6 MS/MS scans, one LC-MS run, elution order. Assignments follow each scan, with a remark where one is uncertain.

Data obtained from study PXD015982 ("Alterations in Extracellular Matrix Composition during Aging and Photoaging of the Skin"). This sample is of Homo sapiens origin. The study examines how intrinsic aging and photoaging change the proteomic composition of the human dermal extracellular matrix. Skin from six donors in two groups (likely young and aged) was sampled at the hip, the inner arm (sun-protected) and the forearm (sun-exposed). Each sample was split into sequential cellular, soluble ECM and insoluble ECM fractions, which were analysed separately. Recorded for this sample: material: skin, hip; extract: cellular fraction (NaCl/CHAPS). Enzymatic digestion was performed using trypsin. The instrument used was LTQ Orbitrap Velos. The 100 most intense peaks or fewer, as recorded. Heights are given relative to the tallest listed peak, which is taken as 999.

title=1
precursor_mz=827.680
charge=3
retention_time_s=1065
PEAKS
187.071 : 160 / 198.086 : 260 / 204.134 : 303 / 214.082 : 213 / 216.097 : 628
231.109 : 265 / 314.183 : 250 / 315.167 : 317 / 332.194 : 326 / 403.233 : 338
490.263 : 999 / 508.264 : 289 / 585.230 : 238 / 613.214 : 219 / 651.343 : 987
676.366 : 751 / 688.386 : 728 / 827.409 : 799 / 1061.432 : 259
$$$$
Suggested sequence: SGSQASDSEGHSEDSDTQSVSAQGK, 0.90
Calculated monoisotopic mass: 2480.0171 Da; Intensity explained: 58%; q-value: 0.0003; Peptide ends: one end was not made by the enzyme; Order taken from the database: S1-Q4, A5-Q18, S19-V20, G24-K25
Marked peaks: 204.13 is y2, 332.19 is y3, 403.23 is y4, 490.26 is y5, 676.37 is y7, 1061.43 is y21^2, 314.18 is y3-H2O, 315.17 is y3-NH3, 214.08 is b3-H2O, 187.07 is int(EG), 198.09 is int(SQ-H2O), 216.10 is int(SQ)

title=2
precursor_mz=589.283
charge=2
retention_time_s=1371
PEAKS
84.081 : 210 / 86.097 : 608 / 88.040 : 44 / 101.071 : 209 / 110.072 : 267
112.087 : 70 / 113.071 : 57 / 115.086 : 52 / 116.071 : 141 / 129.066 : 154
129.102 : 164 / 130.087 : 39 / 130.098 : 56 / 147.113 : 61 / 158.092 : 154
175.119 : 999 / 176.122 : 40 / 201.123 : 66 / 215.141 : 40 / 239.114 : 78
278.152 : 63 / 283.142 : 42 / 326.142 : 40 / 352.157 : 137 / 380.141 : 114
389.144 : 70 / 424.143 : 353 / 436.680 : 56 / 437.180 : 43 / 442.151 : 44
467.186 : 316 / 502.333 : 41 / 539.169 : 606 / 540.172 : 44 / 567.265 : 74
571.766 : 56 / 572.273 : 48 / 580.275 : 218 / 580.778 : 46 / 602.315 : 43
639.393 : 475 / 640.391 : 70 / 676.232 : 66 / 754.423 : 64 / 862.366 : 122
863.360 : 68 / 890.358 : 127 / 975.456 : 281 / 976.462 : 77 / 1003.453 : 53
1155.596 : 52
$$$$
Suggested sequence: GAGTDDHTLIR plus a sodium ion in place of a proton (+21.982 Da), site not determined, 0.90
Marked peaks: 175.12 is y1, 502.33 is y4, 639.39 is y5, 754.42 is y6, 129.07 is b2, 424.14 is b5, 539.17 is b6, 676.23 is b7, 389.14 is b8^2, 890.36 is b9, 1003.45 is b10, 975.46 is y8-NH3, 380.14 is b8-H2O^2, 436.68 is b9-H2O^2, 101.07 is a2, 158.09 is a3, 862.37 is a9, 580.28 is prec-H2O^2, 215.14 is int(TL), 239.11 is int(HT), 86.10 is immonium L/I, 88.04 is immonium D, 110.07 is immonium H, 112.09 is immonium R-NH3, 176.12 is y1 M+1, 437.18 is b9-H2O^2 M+1, 540.17 is b6 M+1, 580.78 is prec-H2O^2 M+1, 640.39 is y5 M+1, 976.46 is y8-NH3 M+1

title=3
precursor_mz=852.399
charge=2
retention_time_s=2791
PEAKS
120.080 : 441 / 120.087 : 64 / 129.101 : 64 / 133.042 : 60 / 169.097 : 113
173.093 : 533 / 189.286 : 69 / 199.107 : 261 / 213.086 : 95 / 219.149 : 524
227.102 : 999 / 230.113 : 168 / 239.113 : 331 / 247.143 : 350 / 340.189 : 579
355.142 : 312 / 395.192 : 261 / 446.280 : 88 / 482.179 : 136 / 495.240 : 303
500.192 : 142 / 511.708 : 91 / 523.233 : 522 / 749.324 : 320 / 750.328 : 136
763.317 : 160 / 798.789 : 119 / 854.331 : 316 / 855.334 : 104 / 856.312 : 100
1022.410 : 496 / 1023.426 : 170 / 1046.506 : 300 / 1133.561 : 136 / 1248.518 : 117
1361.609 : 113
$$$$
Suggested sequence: THTC[Carbamidomethyl]PPC[Carbamidomethyl]PAPELLGGP, 0.99
Calculated monoisotopic mass: 1702.7807 Da; Intensity explained: 47%; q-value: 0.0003; Peptide ends: one end was not made by the enzyme; Order taken from the database: T1-H2, T3-C4, P5-C7, P8-A9, P10-E11, G15-P16
Marked peaks: 173.09 is y2, 230.11 is y3, 239.11 is b2, 500.19 is b4, 854.33 is b7, 1022.41 is b9, 511.71 is b9^2, 1248.52 is b11, 1361.61 is b12, 482.18 is b4-H2O, 340.19 is int(PEL), 355.14 is int(C[Carbamidomethyl]PP), 395.19 is int(PAPE), 523.23 is int(PPC[Carbamidomethyl]PA), 133.04 is immonium C(cam), 855.33 is b7 M+1

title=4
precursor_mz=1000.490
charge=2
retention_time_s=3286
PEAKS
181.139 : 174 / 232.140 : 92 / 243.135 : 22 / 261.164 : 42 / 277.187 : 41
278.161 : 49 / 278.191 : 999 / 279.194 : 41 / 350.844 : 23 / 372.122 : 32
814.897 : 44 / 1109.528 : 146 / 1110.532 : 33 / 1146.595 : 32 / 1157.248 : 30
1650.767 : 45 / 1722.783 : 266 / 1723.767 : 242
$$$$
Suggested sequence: unidentified

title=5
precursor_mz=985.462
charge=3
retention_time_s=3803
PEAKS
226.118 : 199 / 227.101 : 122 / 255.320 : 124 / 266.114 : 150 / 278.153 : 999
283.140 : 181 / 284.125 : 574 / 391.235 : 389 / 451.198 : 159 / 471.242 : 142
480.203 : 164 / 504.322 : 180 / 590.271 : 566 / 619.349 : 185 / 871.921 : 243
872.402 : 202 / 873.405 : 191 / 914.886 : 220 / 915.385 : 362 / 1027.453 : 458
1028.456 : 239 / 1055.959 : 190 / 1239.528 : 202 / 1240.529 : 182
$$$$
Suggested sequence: GPEGPQGPP[Oxidation]GHQGPP[Oxidation]GPDEC[Carbamidomethyl]EILDIIMK, 0.30; else something unlisted, 0.70
Marked peaks: 278.15 is y2, 391.24 is y3, 504.32 is y4, 619.35 is y5, 871.92 is y15^2, 284.13 is b3, 1027.45 is b11, 266.11 is b3-H2O, 226.12 is int(PQ), 227.10 is int(PE), 283.14 is int(GPQ), 471.24 is int(EILD), 590.27 is int(PP[Oxidation]GHQG), 1028.46 is b11 M+1

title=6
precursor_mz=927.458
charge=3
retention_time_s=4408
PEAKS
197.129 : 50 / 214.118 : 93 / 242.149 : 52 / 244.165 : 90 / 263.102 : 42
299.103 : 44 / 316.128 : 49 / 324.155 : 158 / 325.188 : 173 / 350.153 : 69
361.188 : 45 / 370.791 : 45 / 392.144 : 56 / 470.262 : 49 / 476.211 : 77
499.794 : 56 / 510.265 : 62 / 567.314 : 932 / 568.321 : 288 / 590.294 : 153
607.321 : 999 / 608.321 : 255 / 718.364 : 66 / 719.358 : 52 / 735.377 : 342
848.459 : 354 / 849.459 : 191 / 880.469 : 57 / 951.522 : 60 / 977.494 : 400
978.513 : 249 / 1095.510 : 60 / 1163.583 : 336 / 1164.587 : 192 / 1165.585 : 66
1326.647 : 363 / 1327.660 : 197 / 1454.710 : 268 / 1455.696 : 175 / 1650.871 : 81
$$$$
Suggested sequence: TRM[Oxidation]YSLRPEPPNTGVSHLC[Carbamidomethyl]PEPPK selected as M+1, 0.20; else TRMYSLRPEP[Oxidation]PNTGVSHLC[Carbamidomethyl]PEPPK selected as M+1, 0.05; else TRMYSLRPEPP[Oxidation]NTGVSHLC[Carbamidomethyl]PEPPK selected as M+1, 0.05; else TRMYSLRP[Oxidation]EPPNTGVSHLC[Carbamidomethyl]PEPPK selected as M+1, 0.05; else something unlisted, 0.65
Marked peaks for the leading candidate: 244.17 is y2, 470.26 is y4, 567.31 is y5, 977.49 is y8, 1163.58 is y10, 718.36 is y13^2, 1326.65 is b11-H2O, 324.16 is int(PEP), 568.32 is y5 M+1, 1164.59 is y10 M+1, 1165.59 is y10 M+2, 1327.66 is b11-H2O M+1